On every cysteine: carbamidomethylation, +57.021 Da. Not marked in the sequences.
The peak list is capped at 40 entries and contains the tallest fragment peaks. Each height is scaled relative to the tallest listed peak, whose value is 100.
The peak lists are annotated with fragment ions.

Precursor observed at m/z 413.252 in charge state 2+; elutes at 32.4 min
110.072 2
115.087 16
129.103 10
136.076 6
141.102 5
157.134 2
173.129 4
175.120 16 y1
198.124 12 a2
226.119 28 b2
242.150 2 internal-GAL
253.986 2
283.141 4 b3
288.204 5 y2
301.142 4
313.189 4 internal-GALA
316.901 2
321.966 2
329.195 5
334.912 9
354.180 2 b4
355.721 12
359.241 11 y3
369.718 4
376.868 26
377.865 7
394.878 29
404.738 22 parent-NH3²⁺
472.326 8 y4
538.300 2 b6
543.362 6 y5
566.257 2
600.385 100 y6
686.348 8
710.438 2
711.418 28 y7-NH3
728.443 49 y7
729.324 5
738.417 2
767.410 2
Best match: PQGALAIR
Certainty: almost certain, 99%
PTMs: none
Chemical formula: C36H64N12O10
Bonds covered: 7 of 7
Neutral mass: 824.489 Da
Order taken from the database: none

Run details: The biological material was derived from Homo sapiens. The spectra were recorded with HCD fragmentation.